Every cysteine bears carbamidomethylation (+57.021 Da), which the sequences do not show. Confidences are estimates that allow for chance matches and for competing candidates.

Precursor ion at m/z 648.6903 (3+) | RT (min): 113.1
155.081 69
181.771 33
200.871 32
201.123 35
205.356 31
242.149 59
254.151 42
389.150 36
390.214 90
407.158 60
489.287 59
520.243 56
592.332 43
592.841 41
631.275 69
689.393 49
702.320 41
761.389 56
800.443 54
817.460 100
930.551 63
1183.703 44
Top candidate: LQEYNIPGVIQSLVGWK
Match probability: 0.90
Calculated mass: 1943.0516 Da | Precursor error: -1.3 ppm | Matched intensity: 81% | Cleavages seen: 7 of 16 | Taxon: Rattus norvegicus
Peak annotations:
817.460,y7
390.214,y3
155.081,PG internal
631.275,b5-17
930.551,y8
407.158,EYN internal
489.287,y4
242.149,b2
520.243,EYNI internal
761.389,b6
800.443,y7-17
689.393,y6
1183.703,y11
254.151,PGV internal
389.150,EYN-18 internal
201.123,SL internal

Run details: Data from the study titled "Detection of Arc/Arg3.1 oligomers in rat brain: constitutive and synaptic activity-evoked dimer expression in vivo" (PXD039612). Species: Rattus norvegicus. The digestion used trypsin. Data were collected with HCD fragmentation on Orbitrap Exploris 480.